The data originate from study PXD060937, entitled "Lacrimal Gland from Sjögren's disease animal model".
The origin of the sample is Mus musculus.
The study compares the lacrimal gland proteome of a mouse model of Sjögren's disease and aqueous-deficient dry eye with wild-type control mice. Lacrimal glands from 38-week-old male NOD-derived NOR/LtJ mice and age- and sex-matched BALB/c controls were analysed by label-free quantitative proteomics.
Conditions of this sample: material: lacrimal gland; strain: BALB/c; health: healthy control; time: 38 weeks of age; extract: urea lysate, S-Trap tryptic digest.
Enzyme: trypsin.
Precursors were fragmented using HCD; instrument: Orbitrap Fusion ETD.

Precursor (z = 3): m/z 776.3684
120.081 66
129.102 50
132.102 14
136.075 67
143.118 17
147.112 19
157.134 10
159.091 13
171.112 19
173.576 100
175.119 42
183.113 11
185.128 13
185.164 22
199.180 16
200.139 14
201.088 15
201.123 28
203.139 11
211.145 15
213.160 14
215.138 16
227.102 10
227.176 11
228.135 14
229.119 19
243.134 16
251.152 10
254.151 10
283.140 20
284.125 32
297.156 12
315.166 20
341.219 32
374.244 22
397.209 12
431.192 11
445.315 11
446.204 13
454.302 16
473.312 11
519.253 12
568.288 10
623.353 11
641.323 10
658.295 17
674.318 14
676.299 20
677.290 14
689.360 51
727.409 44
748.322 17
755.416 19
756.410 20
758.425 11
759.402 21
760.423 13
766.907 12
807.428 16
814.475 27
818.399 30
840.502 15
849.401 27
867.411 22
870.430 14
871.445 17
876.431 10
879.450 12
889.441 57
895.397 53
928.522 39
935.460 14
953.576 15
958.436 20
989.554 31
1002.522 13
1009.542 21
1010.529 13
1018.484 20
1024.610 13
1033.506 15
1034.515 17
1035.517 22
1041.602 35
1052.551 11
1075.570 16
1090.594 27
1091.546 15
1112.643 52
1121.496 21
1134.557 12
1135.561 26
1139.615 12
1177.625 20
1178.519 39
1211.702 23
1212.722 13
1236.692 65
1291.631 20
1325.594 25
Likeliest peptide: REFEDAFPADFIAEGIDQTR - high, 99%
Modifications: none
Monoisotopic mass: 2326.0866 Da
Precursor error: -1.4 ppm
Cleavages seen: 10 of 19
From protein: Isoleucine--tRNA ligase, cytoplasmic (Iars1, Q8BU30)
Position in protein: 546-565
Taxon: Mus musculus
Residues whose order the peaks leave open: R1-D5, P8-D10, G15-I16, D17-T19
Fragment assignments: 120.081 (immonium F); 889.441 (y8+); 895.397 (b7+); 689.360 (y6+); 175.119 (y1+); 1178.519 (b10+); 818.399 (y7+); 1325.594 (b11+); 748.322 (b6+); 677.290 (b5+); 1002.522 (y9+); 519.253 (y4+)